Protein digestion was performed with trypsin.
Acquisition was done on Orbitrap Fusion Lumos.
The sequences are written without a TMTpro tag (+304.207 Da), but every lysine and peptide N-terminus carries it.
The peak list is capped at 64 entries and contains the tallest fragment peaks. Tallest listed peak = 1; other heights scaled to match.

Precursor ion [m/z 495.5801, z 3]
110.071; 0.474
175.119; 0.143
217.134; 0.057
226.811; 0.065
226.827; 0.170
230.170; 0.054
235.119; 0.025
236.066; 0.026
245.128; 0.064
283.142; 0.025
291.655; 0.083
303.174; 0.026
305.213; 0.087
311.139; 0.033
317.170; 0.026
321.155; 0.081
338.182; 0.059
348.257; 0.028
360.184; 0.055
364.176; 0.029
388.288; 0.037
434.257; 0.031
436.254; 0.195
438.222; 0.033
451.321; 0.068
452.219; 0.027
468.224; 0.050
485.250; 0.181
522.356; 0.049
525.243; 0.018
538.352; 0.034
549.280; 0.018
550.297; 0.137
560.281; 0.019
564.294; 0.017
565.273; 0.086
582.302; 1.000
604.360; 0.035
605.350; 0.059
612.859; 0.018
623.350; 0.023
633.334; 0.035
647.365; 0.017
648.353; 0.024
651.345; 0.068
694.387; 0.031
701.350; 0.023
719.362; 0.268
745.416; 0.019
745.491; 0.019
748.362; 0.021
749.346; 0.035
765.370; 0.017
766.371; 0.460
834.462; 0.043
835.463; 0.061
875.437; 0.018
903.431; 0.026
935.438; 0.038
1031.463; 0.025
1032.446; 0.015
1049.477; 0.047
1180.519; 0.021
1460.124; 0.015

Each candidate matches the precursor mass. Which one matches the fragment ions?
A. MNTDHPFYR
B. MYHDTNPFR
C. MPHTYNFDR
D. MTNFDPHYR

A, peptide MNTDHPFYR.

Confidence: 99%
Marked peaks: 110.071 immonium H, 175.119 y1, 217.134 internal PF-CO, 235.119 internal HP, 245.128 internal PF, 283.142 y4-NH3^2, 291.655 y4^2, 305.213 whole tag, 311.139 internal FY, 321.155 y2-NH3, 338.182 y2, 360.184 y5^2, 436.254 b1, 452.219 b5^2, 468.224 y7^2, 485.250 y3, 525.243 y8^2, 550.297 b2, 564.294 y4-H2O, 565.273 y4-NH3, 582.302 y4, 623.350 a3, 633.334 b3-H2O, 651.345 b3, 719.362 y5, 748.362 b4-H2O, 749.346 b4-NH3, 766.371 b4, 875.437 a5, 903.431 b5, 935.438 y7, 1031.463 y8-H2O, 1032.446 y8-NH3, 1049.477 y8